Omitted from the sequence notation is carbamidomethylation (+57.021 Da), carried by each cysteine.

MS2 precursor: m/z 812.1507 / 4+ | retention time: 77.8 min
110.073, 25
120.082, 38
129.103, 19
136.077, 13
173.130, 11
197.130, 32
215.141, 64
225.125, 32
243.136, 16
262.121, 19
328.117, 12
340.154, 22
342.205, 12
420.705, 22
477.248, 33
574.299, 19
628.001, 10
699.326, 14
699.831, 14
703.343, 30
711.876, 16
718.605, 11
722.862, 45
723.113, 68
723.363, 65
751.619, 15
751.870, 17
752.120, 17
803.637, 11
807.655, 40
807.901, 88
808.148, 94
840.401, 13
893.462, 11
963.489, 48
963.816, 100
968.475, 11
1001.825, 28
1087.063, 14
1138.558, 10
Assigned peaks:
574.299  y5
703.343  y6 +E
840.401  y7 +H
420.705  y7++
477.248  y8++ +L
711.876  y12++
628.001  y16+++
963.489  y25+++
722.862  y25++++
1001.825  y26+++ +D
751.619  y26++++
243.136  b2 +EL
225.125  b2-H2O
340.154  b3-H2O
215.141  a2
807.655  prec-H2O++++
807.901  prec-NH3++++
328.117  DPD internal
110.073  imm. H
723.113  y25++++ isotope
723.363  y25++++ 2nd isotope
751.870  y26++++ isotope
752.120  y26++++ 2nd isotope
808.148  prec-NH3++++ isotope
963.816  y25+++ isotope
Top hit: ELDPDDSHLNLDETTKLLQDLHEAQAER
Posterior probability: 90%
Modifications: none; Formula: C136H217N39O53; Calculated monoisotopic mass: 3244.5484 Da; Precursor mass error: +7.8 ppm; Explained intensity: 80%; Cleavages seen: 8 of 27; Protein match: Bromodomain-containing protein 9 (BRD9, Q9H8M2); Species: Homo sapiens; Precursor neutral mass: 3244.574 Da; Order taken from the database: E1-L2, P4-D12, E13-K16, L17-D20, A24-R28

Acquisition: The material is from Homo sapiens. The sample: extract: whole proteome; method: triplex SILAC (light/medium/heavy), basic reversed-phase fractionation, Q Exactive; silac mix: light lenalidomide 1 uM, medium lenalidomide 10 uM, heavy DMSO; fraction: 01. Digestion was done with trypsin. Fragmentation by HCD.